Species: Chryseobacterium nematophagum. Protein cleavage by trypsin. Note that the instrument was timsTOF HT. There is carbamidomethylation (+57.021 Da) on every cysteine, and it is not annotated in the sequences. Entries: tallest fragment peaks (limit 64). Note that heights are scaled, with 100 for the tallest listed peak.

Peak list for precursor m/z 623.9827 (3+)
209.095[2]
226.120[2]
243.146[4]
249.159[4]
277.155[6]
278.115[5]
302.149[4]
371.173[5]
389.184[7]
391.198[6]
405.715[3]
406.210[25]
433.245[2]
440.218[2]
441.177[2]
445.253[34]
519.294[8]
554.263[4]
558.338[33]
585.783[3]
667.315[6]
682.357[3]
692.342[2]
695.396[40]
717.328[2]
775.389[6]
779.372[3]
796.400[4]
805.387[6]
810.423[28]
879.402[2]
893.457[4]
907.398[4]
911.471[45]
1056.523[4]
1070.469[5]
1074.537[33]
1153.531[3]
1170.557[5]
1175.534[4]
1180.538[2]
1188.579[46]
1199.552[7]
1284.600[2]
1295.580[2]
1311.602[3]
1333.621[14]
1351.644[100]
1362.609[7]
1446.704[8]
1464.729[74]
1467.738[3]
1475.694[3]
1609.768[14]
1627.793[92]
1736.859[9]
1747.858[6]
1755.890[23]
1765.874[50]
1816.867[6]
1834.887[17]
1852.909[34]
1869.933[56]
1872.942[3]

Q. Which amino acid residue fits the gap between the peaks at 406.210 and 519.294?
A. For a gap of 113.084, the match is leucine or isoleucine (L/I), with residue mass 113.084.

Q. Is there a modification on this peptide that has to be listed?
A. No modification to report.

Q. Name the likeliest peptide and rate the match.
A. NKYIYNYTDHLGNVR (confidence 0.99)

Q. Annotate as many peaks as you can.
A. y11 = 1351.644; y13 = 1627.793; y12 = 1464.729; precursor = 1869.933; y10 = 1188.579; y8 = 911.471; y6 = 695.396; y4 = 445.253; y5 = 558.338; y9 = 1074.537; y7 = 810.423; b3 = 406.210; y14 = 1755.890; y11-H2O = 1333.621; y13-H2O = 1609.768; y12-H2O = 1446.704; b4 = 519.294; b3-NH3 = 389.184; y11-H2O++ = 667.315; internal YI = 277.155; y13-H2O++ = 805.387; internal IYN = 391.198; internal YN = 278.115; b6 = 796.400; y8-H2O = 893.457; internal YI-CO = 249.159; internal YIYN = 554.263; b9 = 1175.534; y9-H2O = 1056.523; b2 = 243.146; y7++ = 405.715; b5 = 682.357; y10-H2O++ = 585.783; b6-NH3 = 779.372; b10-NH3 = 1295.580; internal YIY = 440.218; internal YNY = 441.177; b2-NH3 = 226.120

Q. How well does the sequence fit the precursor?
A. Theoretical m/z = 623.9796, thus error = +5.0 ppm.